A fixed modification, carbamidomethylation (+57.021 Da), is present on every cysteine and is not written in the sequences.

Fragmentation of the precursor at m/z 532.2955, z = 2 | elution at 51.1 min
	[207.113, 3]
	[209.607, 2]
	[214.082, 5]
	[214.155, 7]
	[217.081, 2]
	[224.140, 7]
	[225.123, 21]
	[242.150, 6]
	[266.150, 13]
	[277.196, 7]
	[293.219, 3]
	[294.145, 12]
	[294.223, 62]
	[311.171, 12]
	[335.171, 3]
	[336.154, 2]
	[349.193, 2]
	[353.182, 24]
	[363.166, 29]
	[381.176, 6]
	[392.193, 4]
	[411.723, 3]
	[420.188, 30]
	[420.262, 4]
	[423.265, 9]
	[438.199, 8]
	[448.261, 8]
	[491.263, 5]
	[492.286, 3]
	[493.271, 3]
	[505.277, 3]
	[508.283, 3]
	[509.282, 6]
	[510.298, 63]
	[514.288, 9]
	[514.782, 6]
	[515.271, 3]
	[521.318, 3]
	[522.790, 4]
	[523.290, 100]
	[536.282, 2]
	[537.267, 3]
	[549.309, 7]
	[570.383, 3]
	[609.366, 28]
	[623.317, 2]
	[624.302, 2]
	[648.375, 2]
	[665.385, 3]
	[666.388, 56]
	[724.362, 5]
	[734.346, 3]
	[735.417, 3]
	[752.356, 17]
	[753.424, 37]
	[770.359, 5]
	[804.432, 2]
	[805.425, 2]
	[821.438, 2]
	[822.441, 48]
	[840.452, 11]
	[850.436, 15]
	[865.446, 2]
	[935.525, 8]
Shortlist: no reliable match
Neutral mass: 1062.576 Da

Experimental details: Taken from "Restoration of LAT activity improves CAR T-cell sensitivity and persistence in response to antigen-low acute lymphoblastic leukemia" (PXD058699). Sample from Homo sapiens. Sample conditions: strain: Jurkat (CD22BBz CAR clone) co-incubated with NALM6; material: cells; time: 15 min co-incubation; extract: phosphopeptides (TiO2 and Fe-NTA enrichment); fraction: high pH fraction 5. The peptides result from digestion with trypsin. These are HCD spectra acquired on Q Exactive HF-X.